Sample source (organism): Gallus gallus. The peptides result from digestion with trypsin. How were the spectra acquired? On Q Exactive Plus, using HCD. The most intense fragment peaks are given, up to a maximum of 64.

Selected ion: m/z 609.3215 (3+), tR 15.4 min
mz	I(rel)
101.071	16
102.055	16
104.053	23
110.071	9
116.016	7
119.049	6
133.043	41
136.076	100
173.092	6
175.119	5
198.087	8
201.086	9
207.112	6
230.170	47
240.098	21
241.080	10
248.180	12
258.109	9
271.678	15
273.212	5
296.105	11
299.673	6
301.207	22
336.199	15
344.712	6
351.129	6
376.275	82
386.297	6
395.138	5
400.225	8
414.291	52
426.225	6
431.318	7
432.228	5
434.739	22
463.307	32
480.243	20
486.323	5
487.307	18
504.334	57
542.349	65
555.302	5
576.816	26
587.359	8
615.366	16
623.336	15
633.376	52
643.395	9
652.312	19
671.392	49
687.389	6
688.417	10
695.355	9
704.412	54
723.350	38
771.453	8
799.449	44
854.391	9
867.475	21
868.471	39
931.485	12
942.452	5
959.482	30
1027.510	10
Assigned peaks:
376.275 y1 +K[TMT6plex]
504.334 y2 +Q
633.376 y3 +E
704.412 y4 +A
867.475 y5 +Y
1027.510 y6 +C[Carbamidomethyl]
301.207 b1 +[TMT6plex]-A
414.291 b2 +I
542.349 b3 +Q
671.392 b4 +E
799.449 b5 +Q
959.482 b6 +C[Carbamidomethyl]
486.323 y2-H2O
487.307 y2-NH3
615.366 y3-H2O
687.389 y4-NH3
942.452 b6-NH3
273.212 a1
386.297 a2
643.395 a4
771.453 a5
931.485 a6
173.092 AE-CO internal
201.086 AE internal
240.098 QE-H2O internal
258.109 QE internal
395.138 C[Carbamidomethyl]YA internal
101.071 Q immonium
102.055 E immonium
133.043 C(cam) immonium
136.076 Y immonium
230.170 cleaved tag
Potential peptides:
- [TMT6plex]-AIQEQC[Carbamidomethyl]YAEQK[TMT6plex], 99%
Chemical formula: C73[13C]8H130N18[15N]2O25S
Explained intensity: 68%
Cleavages seen: 10 of 10
Measured neutral mass: 1824.943 Da
Order not fixed by the main ion series: none
Further peaks fit a co-eluting peptide: [TMT6plex]-DSYGAMADC[Carbamidomethyl]C[Carbamidomethyl]SK[TMT6plex] (3+, m/z 608.28): b2 432.228, y2 463.307, y3 623.336, b4 652.312, b5 723.350, b6 854.391